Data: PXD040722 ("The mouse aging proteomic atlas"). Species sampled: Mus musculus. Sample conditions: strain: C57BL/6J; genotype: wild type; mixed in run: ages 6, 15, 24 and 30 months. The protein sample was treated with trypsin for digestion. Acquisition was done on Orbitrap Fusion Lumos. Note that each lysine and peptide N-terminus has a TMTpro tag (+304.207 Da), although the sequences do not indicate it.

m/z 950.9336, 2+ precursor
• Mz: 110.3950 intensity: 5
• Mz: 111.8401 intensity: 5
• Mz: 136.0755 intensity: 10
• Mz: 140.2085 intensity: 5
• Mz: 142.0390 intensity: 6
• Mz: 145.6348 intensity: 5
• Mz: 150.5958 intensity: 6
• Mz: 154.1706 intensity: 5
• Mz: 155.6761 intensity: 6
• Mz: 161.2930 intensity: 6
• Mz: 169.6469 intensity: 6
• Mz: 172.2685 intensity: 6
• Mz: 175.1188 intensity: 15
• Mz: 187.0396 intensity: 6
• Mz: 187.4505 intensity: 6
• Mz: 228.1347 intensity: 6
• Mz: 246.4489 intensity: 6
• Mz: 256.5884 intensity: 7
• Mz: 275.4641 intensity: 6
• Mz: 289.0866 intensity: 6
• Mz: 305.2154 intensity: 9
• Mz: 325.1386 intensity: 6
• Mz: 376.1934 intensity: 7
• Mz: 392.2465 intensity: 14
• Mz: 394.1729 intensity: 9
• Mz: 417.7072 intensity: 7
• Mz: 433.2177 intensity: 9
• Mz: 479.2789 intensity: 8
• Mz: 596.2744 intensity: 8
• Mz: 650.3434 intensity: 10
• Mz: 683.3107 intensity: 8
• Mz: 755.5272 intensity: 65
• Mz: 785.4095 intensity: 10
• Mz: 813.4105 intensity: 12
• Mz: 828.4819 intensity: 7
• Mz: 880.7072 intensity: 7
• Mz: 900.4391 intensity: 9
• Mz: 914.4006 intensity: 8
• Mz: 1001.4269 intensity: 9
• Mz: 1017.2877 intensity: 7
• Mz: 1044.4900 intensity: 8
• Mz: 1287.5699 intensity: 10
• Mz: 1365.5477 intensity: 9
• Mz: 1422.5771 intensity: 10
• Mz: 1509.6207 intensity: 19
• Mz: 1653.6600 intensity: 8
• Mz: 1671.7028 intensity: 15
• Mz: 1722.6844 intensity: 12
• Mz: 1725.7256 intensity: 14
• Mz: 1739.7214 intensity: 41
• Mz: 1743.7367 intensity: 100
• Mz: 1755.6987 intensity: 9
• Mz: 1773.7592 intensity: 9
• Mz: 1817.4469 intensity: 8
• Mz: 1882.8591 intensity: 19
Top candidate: SSGGGYSSGSSSYGSGGR
Match probability: 0.99
Chemical formula: C70[13C]7H118N22[15N]2O32
Calculated monoisotopic mass: 1899.8520 Da
Matched intensity: 30%
Bond coverage: 12 of 17
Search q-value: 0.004
Protein match: Keratin, type II cytoskeletal 2 epidermal (KRT2, P35908)
Residues: 527-544
Species: Homo sapiens
Measured neutral mass: 1899.853 Da
Cleavage: one end was not made by the enzyme
Peak annotations:
136.0755	immonium Y
175.1188	y1
305.2154	whole tag
376.1934	y4
392.2465	b1
433.2177	y5
479.2789	b2
596.2744	y6
650.3434	b5
683.3107	y7
785.4095	a6
813.4105	b6
900.4391	b7
914.4006	y10
1001.4269	y11
1044.4900	b9
1287.5699	b12-H2O
1422.5771	y16
1509.6207	y17